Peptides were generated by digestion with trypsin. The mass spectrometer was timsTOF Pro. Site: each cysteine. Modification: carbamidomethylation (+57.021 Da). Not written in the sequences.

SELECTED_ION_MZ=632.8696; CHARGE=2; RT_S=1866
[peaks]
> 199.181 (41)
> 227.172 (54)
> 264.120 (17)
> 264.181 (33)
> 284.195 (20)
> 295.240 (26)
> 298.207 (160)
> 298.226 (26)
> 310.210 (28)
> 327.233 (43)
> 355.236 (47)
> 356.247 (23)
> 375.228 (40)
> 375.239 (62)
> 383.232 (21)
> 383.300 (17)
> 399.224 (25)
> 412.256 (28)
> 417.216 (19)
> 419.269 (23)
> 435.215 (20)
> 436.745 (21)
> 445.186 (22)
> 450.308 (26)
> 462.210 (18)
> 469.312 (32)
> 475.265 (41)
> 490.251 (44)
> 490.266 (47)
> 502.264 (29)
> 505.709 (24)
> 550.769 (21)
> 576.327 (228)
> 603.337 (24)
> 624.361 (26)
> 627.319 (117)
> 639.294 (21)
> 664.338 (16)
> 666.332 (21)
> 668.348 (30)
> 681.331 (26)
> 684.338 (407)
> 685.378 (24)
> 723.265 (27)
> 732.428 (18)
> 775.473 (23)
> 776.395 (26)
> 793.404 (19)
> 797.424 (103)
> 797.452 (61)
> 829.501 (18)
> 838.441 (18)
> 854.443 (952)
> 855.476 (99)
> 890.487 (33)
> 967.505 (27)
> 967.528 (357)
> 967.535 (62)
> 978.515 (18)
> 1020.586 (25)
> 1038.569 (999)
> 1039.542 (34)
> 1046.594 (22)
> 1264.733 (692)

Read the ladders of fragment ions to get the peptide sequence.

Precursor m/z 632.8696 at 2+ works out to 1263.725 Da neutral mass.

Reading the y ions from the C-terminus, with water plus a proton (19.018) as the start:
y 375.239: +356.221 = a gap of unknown composition
y 490.266: +115.027 = D
y 627.319: +137.053 = H
y 684.338: +57.019 = G
y 797.424: +113.086 = L/I
y 854.443: +57.019 = G
y 967.535: +113.092 = L/I
y 1038.569: +71.034 = A
Whole peptide (MH+) minus the last y ion: 226.16 = possibly L/I + L/I

With a proton (1.007) as the starting point, the b ladder from the N-terminus reads:
b2 227.172: +226.165 = possibly L/I + L/I
b3 298.207: +71.035 = A
b 775.473: +477.266 = a gap of unknown composition

Result: <gap 226.165>ALGLGHD<gap 356.221>, incomplete where a mass is shown. L stands for leucine or isoleucine, which have the same mass.

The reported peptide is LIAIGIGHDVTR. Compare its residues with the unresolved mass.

226.165: LI, 226.168 by calculation
356.221: VTR, 356.217 by calculation
The whole peptide comes to 1263.730 Da, against 1263.725 measured.

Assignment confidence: 99%
Peaks accounted for:
199.181	a2
227.172	b2
284.195	internal IGI
298.207	b3
355.236	internal IAIG
375.239	y3
399.224	y7++
436.745	b9-H2O++
450.308	b5-H2O
475.265	y9-H2O++
490.266	y4
576.327	y11++
624.361	prec-NH3++
627.319	y5
666.332	y6-H2O
684.338	y6
775.473	b8
797.424	y7
854.443	y8
967.535	y9
1038.569	y10
1264.733	prec